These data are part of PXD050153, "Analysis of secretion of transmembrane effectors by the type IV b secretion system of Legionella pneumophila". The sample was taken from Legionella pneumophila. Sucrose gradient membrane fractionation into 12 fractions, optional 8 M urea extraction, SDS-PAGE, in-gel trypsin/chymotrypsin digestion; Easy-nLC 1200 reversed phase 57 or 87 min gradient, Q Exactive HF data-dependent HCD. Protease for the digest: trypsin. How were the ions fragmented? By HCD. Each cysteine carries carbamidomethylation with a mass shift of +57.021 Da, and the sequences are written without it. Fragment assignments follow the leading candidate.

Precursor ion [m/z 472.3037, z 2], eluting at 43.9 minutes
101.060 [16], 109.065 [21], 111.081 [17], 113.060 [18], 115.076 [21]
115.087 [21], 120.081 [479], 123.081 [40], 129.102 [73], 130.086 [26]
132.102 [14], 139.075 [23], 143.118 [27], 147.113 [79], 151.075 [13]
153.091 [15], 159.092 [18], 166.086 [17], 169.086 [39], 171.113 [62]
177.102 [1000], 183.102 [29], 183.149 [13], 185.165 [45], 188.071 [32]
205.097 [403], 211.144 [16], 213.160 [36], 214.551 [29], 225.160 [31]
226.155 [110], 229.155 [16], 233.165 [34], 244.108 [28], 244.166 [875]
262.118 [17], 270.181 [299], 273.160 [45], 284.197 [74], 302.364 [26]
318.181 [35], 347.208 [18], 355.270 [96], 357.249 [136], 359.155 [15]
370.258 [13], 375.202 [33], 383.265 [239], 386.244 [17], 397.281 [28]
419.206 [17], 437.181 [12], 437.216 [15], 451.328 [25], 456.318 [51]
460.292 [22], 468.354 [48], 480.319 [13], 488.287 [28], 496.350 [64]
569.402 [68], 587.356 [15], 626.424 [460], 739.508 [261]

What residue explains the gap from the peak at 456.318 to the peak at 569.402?
A gap of 113.084 fits leucine or isoleucine (L/I), residue mass 113.084.

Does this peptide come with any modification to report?
No reportable modification.

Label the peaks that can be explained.
147.113 [y1], 244.166 [y2], 357.249 [y3], 456.318 [y4], 569.402 [y5], 626.424 [y6], 739.508 [y7], 370.258 [y7++], 205.097 [b2], 318.181 [b3], 375.202 [b4], 488.287 [b5], 587.356 [b6], 129.102 [y1-H2O], 130.086 [y1-NH3], 226.155 [y2-H2O], 177.102 [a2], 347.208 [a4], 460.292 [a5], 143.118 [LG-CO internal], 171.113 [LG internal], 183.149 [IP-CO internal], 185.165 [LV-CO internal], 211.144 [IP internal], 213.160 [LV internal], 270.181 [GLV internal], 284.197 [LGL internal], 383.265 [LGLV internal], 120.081 [immonium F]

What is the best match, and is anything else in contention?
GFLGLVIPK
Estimated confidence: near certain

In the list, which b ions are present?
b2, b3, b4, b5 and b6.

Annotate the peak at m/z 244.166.
Ion y2 is the peak at m/z 244.166: the last 2 residues (PK), charge 1+.

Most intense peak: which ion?
The peak at m/z 177.102 is assigned to a2, which represents the first 2 residues (GF), charge 1+, minus CO.